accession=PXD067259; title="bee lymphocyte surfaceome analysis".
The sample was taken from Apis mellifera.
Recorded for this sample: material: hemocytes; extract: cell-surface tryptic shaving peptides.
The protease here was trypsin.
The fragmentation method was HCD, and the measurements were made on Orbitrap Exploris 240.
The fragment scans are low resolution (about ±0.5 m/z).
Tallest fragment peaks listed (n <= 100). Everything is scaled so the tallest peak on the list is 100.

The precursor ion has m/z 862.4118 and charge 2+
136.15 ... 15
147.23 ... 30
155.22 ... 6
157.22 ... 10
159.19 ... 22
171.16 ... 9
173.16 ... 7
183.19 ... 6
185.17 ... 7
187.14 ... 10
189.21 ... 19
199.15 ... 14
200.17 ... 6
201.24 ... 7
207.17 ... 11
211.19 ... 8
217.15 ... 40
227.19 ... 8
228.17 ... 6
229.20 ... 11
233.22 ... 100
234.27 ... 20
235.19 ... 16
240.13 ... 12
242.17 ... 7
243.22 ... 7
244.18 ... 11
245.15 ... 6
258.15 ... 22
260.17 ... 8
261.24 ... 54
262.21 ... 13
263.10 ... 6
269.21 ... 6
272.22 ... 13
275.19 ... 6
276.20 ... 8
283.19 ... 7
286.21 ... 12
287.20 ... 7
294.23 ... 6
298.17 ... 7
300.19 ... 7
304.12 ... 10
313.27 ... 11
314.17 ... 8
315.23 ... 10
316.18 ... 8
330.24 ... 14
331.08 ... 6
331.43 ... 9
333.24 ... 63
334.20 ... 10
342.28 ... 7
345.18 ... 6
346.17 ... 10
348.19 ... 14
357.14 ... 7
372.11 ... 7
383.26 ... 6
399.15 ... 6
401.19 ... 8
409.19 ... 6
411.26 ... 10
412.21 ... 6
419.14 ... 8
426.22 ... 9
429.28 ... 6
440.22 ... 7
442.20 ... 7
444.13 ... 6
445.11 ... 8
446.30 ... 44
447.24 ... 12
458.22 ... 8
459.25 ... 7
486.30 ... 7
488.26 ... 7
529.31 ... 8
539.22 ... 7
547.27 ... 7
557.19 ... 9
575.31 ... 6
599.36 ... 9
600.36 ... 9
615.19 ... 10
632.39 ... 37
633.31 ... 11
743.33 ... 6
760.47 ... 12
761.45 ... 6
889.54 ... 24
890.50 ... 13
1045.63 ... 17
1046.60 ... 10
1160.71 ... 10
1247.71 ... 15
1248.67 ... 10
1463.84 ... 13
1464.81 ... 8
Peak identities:
147.23,y1 +K
276.20,y2 +E
333.24,y3 +G
446.30,y4 +I
632.39,y5 +W
760.47,y6 +Q
889.54,y7 +E
1045.63,y9 +GV
1160.71,y10 +D
1247.71,y11 +S
1463.84,y13 +SE
261.24,b2 +LF
348.19,b3 +S
258.15,y2-18
315.23,y3-18
429.28,y4-17
244.18,b2-17
330.24,b3-18
233.22,a2
159.19,immonium W
447.24,y4 M+1
633.31,y5 M+1
761.45,y6 M+1
890.50,y7 M+1
1046.60,y9 M+1
1248.67,y11 M+1
1464.81,y13 M+1
Likeliest peptide: LFSESDGVEQWIGEK - almost certain, 99%
Formula: C77H114N18O27
Theoretical neutral mass: 1722.8101 Da
Mass error: -0.6 ppm
Explained intensity: 48%
Cleavages seen: 12 of 14
Neutral mass: 1722.809 Da
Order not fixed by the main ion series: L1-F2, G7-V8